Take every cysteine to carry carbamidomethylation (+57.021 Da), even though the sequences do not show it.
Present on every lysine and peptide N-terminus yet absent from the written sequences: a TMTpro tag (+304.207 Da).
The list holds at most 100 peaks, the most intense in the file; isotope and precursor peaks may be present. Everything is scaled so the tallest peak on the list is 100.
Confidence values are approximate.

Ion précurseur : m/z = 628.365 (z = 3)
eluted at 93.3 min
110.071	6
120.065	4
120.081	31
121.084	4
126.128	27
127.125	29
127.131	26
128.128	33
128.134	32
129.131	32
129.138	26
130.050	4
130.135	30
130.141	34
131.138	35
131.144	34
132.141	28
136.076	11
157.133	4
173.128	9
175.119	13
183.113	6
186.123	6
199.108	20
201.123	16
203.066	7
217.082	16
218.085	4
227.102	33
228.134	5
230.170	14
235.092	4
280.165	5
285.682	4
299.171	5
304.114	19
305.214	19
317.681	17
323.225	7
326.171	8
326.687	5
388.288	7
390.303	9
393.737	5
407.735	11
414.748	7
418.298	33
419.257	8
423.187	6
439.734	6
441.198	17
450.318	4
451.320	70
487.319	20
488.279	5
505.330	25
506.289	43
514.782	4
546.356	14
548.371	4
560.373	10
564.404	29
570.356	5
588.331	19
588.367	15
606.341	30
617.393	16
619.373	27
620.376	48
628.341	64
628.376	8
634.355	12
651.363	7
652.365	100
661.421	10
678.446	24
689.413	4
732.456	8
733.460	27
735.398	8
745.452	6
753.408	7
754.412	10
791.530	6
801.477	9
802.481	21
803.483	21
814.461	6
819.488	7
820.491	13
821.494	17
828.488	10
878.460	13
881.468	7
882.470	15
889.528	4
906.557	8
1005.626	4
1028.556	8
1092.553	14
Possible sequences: {"ISM[+15.9949]PEVDLNLK": "99%"}
Molecular formula: C71[13C]14H145N15[15N]4O25S
Theoretical neutral mass: 1882.0731 Da
Taxon: Mus musculus
Peak identities: 652.365 b3; 451.320 y1; 131.138 reporter ion; 130.141 reporter ion; 131.144 reporter ion; 128.128 reporter ion; 418.298 b1; 128.134 reporter ion; 129.131 reporter ion; 130.135 reporter ion; 127.125 reporter ion; 564.404 y2; 132.141 reporter ion; 126.128 reporter ion; 127.131 reporter ion; 129.138 reporter ion; 505.330 b2; 678.446 y3; 487.319 b2-H2O; 305.214 tag ion; 441.198 internal PEVD; 588.367 b3-CH4SO; 1092.553 b7; 878.460 b5; 634.355 b3-H2O; 661.421 y3-NH3; 390.303 a1; 326.171 internal PEV; 906.557 y5; 1028.556 b7-CH4SO; 814.461 b5-CH4SO; 791.530 y4; 889.528 y5-NH3; 1005.626 y6

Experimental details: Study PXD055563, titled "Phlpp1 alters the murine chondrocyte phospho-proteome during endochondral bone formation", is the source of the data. The origin of the sample is Mus musculus. Experimental condition: material: chondrocytes; extract: total protein (unenriched); fraction: 05. The peptides come from proteins digested with trypsin. MS used: Orbitrap Fusion Lumos.